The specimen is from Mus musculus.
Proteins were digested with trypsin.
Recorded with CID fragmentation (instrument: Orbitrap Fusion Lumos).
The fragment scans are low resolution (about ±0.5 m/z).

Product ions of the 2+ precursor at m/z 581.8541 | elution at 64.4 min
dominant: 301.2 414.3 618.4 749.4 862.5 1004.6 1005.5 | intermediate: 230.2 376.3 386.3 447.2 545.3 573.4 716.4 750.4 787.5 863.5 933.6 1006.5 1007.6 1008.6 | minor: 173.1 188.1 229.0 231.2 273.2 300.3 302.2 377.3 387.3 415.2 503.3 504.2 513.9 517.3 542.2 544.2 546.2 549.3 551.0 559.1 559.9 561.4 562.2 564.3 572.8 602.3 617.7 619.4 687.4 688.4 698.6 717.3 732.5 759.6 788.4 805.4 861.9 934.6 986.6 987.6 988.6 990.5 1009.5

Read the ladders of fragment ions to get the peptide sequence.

The precursor sits at m/z 581.8541 with charge 2+, so the neutral mass is 1161.694 Da.

Reading the y ions from the C-terminus, with water plus a proton (19.018) as the start:
y1 376.3: +357.3 = K(+229.16)
y2 447.2: +70.9 = A
y3 561.4: +114.2 = N
y4 618.4: +57.0 = G
y5 749.4: +131.0 = M
y6 862.5: +113.1 = L/I
From the last y ion up to MH+: 300.2 = A with the terminal +229.16

b ladder, read from the N-terminal end, beginning with a proton (1.007):
b1 301.2: +300.2 = A with the terminal +229.16
b2 414.3: +113.1 = L/I
b3 545.3: +131.0 = M
b4 602.3: +57.0 = G
b5 716.4: +114.1 = N
b6 787.5: +71.1 = A
Last b -> MH+ - H2O (whole peptide): 357.2 = K(+229.16)

The peptide assignment is [TMT6plex]-AIMGNAK[TMT6plex], for which the calculated mass is 1161.695 Da. These steps cannot tell L from I.

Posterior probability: 99%
Assignments: 376.3: y1+; 447.2: y2+; 561.4: y3+; 618.4: y4+; 749.4: y5+; 862.5: y6+; 301.2: b1+; 414.3: b2+; 545.3: b3+; 602.3: b4+; 716.4: b5+; 787.5: b6+; 273.2: a1+; 386.3: a2+; 517.3: a3+; 688.4: a5+; 572.8: parent-H2O++; 377.3: y1+ M+1; 415.2: b2+ M+1; 546.2: b3+ M+1; 562.2: y3+ M+1; 619.4: y4+ M+1; 717.3: b5+ M+1; 750.4: y5+ M+1; 788.4: b6+ M+1; 863.5: y6+ M+1